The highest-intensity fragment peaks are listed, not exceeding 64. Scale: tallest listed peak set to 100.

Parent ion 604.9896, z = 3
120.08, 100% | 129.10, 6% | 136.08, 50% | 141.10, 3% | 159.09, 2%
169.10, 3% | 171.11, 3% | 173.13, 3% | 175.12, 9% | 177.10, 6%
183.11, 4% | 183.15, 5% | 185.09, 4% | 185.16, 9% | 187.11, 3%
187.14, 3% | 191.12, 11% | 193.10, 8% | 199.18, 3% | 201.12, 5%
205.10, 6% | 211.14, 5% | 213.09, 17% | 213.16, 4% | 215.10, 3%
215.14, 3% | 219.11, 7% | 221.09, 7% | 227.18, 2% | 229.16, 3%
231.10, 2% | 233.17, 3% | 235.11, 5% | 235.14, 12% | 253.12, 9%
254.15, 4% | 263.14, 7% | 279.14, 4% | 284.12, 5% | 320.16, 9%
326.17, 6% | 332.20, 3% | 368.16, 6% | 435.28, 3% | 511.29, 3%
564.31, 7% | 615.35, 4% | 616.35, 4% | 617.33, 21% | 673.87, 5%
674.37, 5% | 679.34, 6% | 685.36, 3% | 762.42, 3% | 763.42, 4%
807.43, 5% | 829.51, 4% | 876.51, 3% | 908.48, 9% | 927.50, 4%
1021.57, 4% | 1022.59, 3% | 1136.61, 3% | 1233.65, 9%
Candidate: FGYVLPDITKDELFR 99%
PTMs: none; Theoretical neutral mass: 1811.9458 Da; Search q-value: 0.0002; Source protein: Large ribosomal subunit protein uL15m (Mrpl15, Q9CPR5); Organism: Mus musculus; Order not fixed by the main ion series: F1-G2, L13-F14
Ion assignments: 120.08 immonium F | 136.08 immonium Y | 175.12 y1+ | 177.10 a2+ | 183.15 int(LP-CO) | 185.09 int(PD-CO) | 185.16 int(VL-CO) | 187.14 int(IT-CO) | 193.10 int(GY-CO) | 205.10 b2+ | 211.14 int(LP) | 213.09 int(PD) | 213.16 int(VL) | 215.14 int(IT) | 221.09 int(GY) | 235.14 int(YV-CO) | 263.14 int(YV) | 320.16 int(GYV) | 326.17 int(LPD) | 368.16 b3+ | 435.28 y3+ | 511.29 y8++ | 564.31 y4+ | 617.33 y10++ | 673.87 y11++ | 674.37 y11++ isotope | 679.34 y5+ | 807.43 y6+ | 908.48 y7+ | 1021.57 y8+ | 1136.61 y9+ | 1233.65 y10+

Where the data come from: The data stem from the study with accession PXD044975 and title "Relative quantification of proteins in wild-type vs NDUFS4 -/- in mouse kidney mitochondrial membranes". Source organism: Mus musculus. Conditions of this sample: material: kidney mitochondrial membranes; genotype: wild type; health: healthy; time: age 4-5 weeks. Protease: trypsin. Mass spectrometer: Q Exactive HF. Fragmentation method: HCD.